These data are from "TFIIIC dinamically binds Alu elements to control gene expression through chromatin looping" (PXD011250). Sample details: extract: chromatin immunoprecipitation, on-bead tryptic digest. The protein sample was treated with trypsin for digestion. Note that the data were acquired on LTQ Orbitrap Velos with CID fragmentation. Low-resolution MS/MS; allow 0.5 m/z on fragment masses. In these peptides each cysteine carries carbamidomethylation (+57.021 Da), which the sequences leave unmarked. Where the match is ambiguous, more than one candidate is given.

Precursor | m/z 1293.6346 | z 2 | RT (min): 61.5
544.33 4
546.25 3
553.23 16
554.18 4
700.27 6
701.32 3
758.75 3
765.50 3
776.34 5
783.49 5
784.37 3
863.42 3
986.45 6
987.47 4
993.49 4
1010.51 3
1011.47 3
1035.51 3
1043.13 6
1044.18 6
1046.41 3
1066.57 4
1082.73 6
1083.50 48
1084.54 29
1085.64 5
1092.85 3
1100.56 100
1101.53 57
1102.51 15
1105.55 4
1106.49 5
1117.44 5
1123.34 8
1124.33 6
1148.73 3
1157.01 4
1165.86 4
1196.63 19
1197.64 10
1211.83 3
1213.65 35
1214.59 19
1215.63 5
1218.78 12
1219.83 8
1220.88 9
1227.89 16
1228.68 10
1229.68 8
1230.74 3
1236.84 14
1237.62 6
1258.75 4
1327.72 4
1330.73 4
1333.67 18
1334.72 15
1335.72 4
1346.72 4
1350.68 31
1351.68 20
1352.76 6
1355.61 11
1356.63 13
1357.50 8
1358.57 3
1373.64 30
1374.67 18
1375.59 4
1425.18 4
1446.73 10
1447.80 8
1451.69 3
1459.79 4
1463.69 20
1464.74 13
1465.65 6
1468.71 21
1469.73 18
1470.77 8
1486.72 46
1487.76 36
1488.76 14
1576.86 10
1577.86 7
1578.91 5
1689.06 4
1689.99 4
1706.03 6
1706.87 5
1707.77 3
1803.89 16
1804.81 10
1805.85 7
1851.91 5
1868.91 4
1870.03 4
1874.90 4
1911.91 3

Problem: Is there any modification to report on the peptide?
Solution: Negative.

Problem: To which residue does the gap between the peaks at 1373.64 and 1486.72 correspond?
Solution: It works out to 113.08, which fits leucine or isoleucine (L/I) (residue mass 113.08).

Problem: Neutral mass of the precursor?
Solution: Computed: 2585.255 Da. Method: (m/z − 1.00728) × 2.

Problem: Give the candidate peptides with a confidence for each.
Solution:
1. EQQNAFYEILHLPNLTEEQRN 99%

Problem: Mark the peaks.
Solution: 546.25 (y4), 553.23 (b5-H2O), 700.27 (b6-H2O), 776.34 (y6), 863.42 (b7-H2O), 986.45 (y8-NH3), 987.47 (y8-NH3 M+1), 993.49 (b8-NH3), 1010.51 (b8), 1083.50 (y9-NH3), 1084.54 (y9-NH3 M+1), 1100.56 (y9), 1101.53 (y9 M+1), 1105.55 (b9-H2O), 1106.49 (b9-NH3), 1196.63 (y10-NH3), 1197.64 (y10-NH3 M+1), 1213.65 (y10), 1214.59 (y10 M+1), 1227.89 (b20^2), 1333.67 (y11-NH3), 1334.72 (y11-NH3 M+1), 1350.68 (y11), 1351.68 (y11 M+1), 1355.61 (b11-H2O), 1356.63 (b11-NH3), 1357.50 (b11-NH3 M+1), 1373.64 (b11), 1374.67 (b11 M+1), 1446.73 (y12-NH3), 1447.80 (y12-NH3 M+1), 1463.69 (y12), 1464.74 (y12 M+1), 1468.71 (b12-H2O), 1486.72 (b12), 1487.76 (b12 M+1), 1576.86 (y13), 1577.86 (y13 M+1), 1706.03 (y14), 1706.87 (y14 M+1), 1851.91 (y15-NH3), 1868.91 (y15), 1870.03 (y15 M+1), 1911.91 (b16)

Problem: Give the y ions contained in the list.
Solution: y4, y6, y9, y10, y11, y12, y13, y14 and y15.